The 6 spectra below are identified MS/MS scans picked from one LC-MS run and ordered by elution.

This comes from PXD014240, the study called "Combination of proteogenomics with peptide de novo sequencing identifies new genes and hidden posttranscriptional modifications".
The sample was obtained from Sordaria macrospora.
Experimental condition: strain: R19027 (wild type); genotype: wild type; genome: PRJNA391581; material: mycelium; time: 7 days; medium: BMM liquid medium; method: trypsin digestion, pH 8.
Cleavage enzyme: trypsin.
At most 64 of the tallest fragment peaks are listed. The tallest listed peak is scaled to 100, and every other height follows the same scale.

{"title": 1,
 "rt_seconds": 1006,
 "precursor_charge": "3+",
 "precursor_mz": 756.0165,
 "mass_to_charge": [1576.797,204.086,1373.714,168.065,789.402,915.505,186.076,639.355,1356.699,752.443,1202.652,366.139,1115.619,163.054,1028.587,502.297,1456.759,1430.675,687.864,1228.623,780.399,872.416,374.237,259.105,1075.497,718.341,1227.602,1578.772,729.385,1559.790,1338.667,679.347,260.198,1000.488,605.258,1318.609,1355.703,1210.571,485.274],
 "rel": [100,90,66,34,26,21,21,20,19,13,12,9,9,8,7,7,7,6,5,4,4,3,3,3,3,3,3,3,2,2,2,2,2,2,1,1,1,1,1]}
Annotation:
y2 +IK	260.198
y3 +N	374.237
y4 +Q	502.297
y5 +H	639.355
y6 +L	752.443
y7 +Y	915.505
y8 +L	1028.587
y9 +S	1115.619
y10 +S	1202.652
b3 +GNS	259.105
b8	872.416
b9 +Q	1000.488
b11 +NI	1227.602
y4-NH3	485.274
b6-NH3	605.258
b7-NH3	718.341
b11-NH3	1210.571
ox HexNAc-2H2O	168.065
ox HexNAc-H2O	186.076
ox HexNAc	204.086
ox HexHexNAc	366.139
Y0	1373.714
Y1	1576.797
Possible sequences:
1) GN(HexNAc2Hex3)SSLYLHQNIK (confidence 0.90)
Elemental formula: C94H152N20O44; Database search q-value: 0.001; Species: Sordaria macrospora; Precursor neutral mass: 2265.028 Da; Order not fixed by the main ion series: G1-N2

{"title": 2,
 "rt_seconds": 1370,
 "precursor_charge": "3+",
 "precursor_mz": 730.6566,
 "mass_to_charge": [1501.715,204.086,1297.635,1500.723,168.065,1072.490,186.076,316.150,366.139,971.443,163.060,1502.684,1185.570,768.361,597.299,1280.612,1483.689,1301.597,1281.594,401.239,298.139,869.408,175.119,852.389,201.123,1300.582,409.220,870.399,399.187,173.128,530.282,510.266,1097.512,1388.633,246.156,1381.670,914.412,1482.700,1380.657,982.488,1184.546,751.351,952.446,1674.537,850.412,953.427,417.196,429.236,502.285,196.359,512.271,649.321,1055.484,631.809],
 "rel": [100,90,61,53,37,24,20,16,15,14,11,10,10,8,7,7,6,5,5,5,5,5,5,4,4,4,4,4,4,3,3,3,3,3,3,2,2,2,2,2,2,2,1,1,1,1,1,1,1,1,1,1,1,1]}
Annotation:
y1 +R	175.119
y2 +A	246.156
y3 +Y	409.220
y4 +T	510.266
y5 +S	597.299
y7 +GN	768.361
y8 +T	869.408
y9 +L	982.488
y10 +D	1097.512
y11 +S	1184.546
b2 +LS	201.123
b3 +D	316.150
b4 +L	429.236
b5 +T	530.282
y8-NH3	852.389
b3-H2O	298.139
b5-H2O	512.271
a2	173.128
a4	401.239
a5	502.285
ox HexNAc-2H2O	168.065
ox HexNAc-H2O	186.076
ox HexNAc	204.086
ox HexHexNAc	366.139
Y0²⁺	649.321
Y0	1297.635
Y1	1500.723
int(SDLT)	417.196
Possible sequences:
1) LSDLTGN(HexNAc2Hex3)STYAR (confidence 0.90)
Elemental formula: C88H144N18O46; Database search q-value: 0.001; Species: Sordaria macrospora; Precursor neutral mass: 2188.948 Da; Order not fixed by the main ion series: G6-N7

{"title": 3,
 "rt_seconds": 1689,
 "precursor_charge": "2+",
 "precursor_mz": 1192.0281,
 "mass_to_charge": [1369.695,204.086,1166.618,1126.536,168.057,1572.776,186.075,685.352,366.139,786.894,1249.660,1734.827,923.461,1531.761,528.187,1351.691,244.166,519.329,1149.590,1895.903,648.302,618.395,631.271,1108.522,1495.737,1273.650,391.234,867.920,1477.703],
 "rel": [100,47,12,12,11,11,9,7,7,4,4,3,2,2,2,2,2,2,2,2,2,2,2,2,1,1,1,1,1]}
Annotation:
y2 +PK	244.166
y3 +F	391.234
y4 +K	519.329
y5 +V	618.395
b6	648.302
b8 +KF	923.461
b6-NH3	631.271
ox HexNAc-H2O	186.075
ox HexNAc	204.086
ox HexHexNAc	366.139
ox Hex2HexNAc	528.187
Y1²⁺	685.352
Y2²⁺	786.894
Y3²⁺	867.920
Y0	1166.618
Y1	1369.695
Y2	1572.776
Y3	1734.827
Possible sequences:
1) GN(HexNAc2Hex5)FTEVKFPK (confidence 0.90)
Elemental formula: C101H159N15O50; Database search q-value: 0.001; Species: Sordaria macrospora; Precursor neutral mass: 2382.042 Da; Order not fixed by the main ion series: G1-E5, P9-K10

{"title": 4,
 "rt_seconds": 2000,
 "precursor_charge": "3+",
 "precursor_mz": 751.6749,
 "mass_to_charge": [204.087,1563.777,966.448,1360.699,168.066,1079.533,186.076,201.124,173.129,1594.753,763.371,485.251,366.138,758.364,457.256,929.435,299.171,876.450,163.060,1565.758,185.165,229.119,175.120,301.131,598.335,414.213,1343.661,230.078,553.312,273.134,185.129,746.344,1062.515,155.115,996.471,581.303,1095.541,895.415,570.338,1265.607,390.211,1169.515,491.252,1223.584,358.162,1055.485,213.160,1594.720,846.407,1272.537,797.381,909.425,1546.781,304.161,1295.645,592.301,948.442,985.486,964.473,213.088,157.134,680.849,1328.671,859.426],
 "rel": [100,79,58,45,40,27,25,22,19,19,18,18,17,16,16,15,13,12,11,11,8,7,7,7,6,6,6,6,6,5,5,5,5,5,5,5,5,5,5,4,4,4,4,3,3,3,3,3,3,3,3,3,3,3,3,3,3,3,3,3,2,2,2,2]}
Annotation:
y1 +R	175.120
y3 +TN	390.211
y4 +T	491.252
y5 +T	592.301
y7 +GN	763.371
y8 +I	876.450
y9 +W	1062.515
b2 +LA	185.129
b3 +N	299.171
b4 +W	485.251
b5 +I	598.335
y7-NH3	746.344
y8-NH3	859.426
b5-NH3	581.303
a2	157.134
a4	457.256
a5	570.338
ox HexNAc-2H2O	168.066
ox HexNAc-H2O	186.076
ox HexNAc	204.087
ox HexHexNAc	366.138
Y0²⁺	680.849
Y0	1360.699
Y1	1563.777
int(NW-CO)	273.134
int(NW)	301.131
int(NWI)	414.213
Possible sequences:
1) LANWIGN(HexNAc2Hex3)TTTNR (confidence 0.90)
Elemental formula: C92H149N21O44; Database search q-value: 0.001; Species: Sordaria macrospora; Precursor neutral mass: 2252.003 Da; Order not fixed by the main ion series: L1-A2, G6-N7, T10-N11

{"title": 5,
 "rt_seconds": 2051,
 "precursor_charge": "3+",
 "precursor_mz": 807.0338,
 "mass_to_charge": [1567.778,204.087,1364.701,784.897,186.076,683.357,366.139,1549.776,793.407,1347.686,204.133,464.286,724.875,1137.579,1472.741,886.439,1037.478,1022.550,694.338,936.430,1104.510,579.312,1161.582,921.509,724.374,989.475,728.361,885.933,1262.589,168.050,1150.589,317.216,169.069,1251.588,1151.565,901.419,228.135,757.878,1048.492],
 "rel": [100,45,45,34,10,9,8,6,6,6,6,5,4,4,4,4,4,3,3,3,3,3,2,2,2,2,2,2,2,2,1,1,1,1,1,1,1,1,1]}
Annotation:
y2 +GK	204.133
y3 +L	317.216
y4 +F	464.286
y5 +D	579.312
y6 +D	694.338
y7 +V	793.407
y8 +K	921.509
y9 +T	1022.550
y10 +D	1137.579
b2 +LN	228.135
b8	901.419
b9 +F	1048.492
b10 +L	1161.582
ox HexNAc-H2O	186.076
ox HexNAc	204.087
ox HexHexNAc	366.139
Y2²⁺	885.933
Y0	1364.701
Y1	1567.778
Possible sequences:
1) LN(HexNAc2Hex4)DTKVDDFLGK (confidence 0.90)
Elemental formula: C100H163N17O51; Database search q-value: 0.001; Species: Sordaria macrospora; Precursor neutral mass: 2418.080 Da; Order not fixed by the main ion series: L1-N2, G11-K12

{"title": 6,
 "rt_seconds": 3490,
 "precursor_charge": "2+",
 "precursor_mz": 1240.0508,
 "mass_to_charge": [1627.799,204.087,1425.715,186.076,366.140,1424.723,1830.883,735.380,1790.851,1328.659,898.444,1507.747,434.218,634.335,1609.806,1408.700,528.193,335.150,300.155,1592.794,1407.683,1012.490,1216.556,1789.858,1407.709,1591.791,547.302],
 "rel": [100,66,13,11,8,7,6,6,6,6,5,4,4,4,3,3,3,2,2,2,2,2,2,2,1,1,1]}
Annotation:
y2 +C(cam)R	335.150
y3 +V	434.218
y4 +I	547.302
y5 +S	634.335
y6 +T	735.380
y7 +Y	898.444
y8 +N	1012.490
b3 +AID	300.155
ox HexNAc-H2O	186.076
ox HexNAc	204.087
ox HexHexNAc	366.140
ox Hex2HexNAc	528.193
Y0	1424.723
Y1	1627.799
Y2	1830.883
Possible sequences:
1) AIDLN(HexNAc2Hex4)YTSIVC(cam)R (confidence 0.90)
Elemental formula: C101H167N19O50S; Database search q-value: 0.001; Species: Sordaria macrospora; Precursor neutral mass: 2478.087 Da; Order not fixed by the main ion series: A1-D3, C11-R12